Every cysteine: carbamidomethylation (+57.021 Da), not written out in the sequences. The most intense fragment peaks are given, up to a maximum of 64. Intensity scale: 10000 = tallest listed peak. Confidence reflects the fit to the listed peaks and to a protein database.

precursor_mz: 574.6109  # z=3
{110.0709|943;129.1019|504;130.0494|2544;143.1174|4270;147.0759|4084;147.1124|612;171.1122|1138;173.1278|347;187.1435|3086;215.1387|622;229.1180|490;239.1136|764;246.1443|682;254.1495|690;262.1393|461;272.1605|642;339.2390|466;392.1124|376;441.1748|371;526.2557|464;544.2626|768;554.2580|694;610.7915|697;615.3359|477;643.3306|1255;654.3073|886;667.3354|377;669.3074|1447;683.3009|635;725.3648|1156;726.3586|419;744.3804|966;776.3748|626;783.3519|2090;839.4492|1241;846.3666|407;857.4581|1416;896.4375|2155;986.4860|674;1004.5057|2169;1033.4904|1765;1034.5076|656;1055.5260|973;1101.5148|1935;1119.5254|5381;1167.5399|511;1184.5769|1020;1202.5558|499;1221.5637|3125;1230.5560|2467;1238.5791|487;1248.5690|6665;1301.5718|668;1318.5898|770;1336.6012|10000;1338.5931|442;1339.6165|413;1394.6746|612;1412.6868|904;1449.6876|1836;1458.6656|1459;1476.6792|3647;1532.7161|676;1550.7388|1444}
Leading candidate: HTAPHVTLM[Oxidation]DEIDVQ (near certain)
Mods: oxidation on M9 | Calculated monoisotopic mass: 1720.8090 Da | Backbone bonds with an ion: 11 of 14 | Neutral mass: 1720.811 Da | Termini: one end was not made by the enzyme
Peaks accounted for: [(147.0759, "y1"), (246.1443, "y2"), (1412.6868, "y12"), (239.1136, "b2"), (544.2626, "b5"), (643.3306, "b6"), (744.3804, "b7"), (857.4581, "b8"), (1004.5057, "b9"), (1119.5254, "b10"), (1248.5690, "b11"), (1476.6792, "b13"), (130.0494, "y1-NH3"), (229.1180, "y2-NH3"), (1394.6746, "y12-H2O"), (526.2557, "b5-H2O"), (839.4492, "b8-H2O"), (986.4860, "b9-H2O"), (1055.5260, "b10-CH4SO"), (1101.5148, "b10-H2O"), (1184.5769, "b11-CH4SO"), (1230.5560, "b11-H2O"), (1458.6656, "b13-H2O"), (615.3359, "a6"), (187.1435, "internal-TL-CO"), (215.1387, "internal-TL"), (392.1124, "internal-M[Oxidation]DE"), (110.0709, "imm H")]

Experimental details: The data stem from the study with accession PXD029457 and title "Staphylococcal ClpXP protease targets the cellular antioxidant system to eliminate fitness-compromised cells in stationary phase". This one is from Staphylococcus aureus. The protease here was trypsin. Acquisition was done on Orbitrap Fusion Lumos.